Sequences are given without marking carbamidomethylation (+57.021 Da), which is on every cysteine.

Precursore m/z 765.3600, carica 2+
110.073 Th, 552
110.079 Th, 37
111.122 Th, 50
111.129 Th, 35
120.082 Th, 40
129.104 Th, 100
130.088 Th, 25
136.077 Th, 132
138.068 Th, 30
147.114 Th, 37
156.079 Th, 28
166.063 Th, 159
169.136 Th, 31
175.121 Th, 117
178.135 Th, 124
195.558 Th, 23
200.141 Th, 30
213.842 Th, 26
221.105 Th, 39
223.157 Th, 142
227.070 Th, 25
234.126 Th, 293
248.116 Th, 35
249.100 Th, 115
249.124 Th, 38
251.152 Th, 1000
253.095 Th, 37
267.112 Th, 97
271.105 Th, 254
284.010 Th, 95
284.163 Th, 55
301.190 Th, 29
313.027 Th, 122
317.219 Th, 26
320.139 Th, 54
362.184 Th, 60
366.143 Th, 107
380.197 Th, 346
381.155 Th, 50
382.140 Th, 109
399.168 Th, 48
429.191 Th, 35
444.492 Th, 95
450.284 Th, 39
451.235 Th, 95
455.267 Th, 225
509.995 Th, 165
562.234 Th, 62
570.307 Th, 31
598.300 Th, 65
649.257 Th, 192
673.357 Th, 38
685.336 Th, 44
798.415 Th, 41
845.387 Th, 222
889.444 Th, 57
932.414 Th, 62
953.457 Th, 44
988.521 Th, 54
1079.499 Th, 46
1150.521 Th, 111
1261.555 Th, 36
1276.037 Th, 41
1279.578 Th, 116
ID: LHEAFSPVSYQHD
Reliability: very strong
Modifications: none; Formula: C69H96N18O22; Calculated mass: 1528.6947 Da; Matched intensity: 62%; Measured neutral mass: 1528.705 Da
Matched peaks: 110.073 is imm(H), 120.082 is imm(F), 136.077 is imm(Y), 223.157 is a2, 249.100 is internal-HE-H2O, 251.152 is b2, 253.095 is y2-H2O, 267.112 is internal-HE, 271.105 is y2, 284.163 is internal-SPV, 362.184 is b3-H2O, 380.197 is b3, 381.155 is y3-H2O, 382.140 is y3-NH3, 399.168 is y3, 429.191 is internal-YQH, 451.235 is b4, 562.234 is y4, 570.307 is a5, 598.300 is b5, 649.257 is y5, 685.336 is b6, 845.387 is y7, 932.414 is y8, 1079.499 is y9, 1150.521 is y10, 1261.555 is y11-H2O, 1279.578 is y11

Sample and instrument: The analysed material came from Homo sapiens. The method of fragmentation was HCD.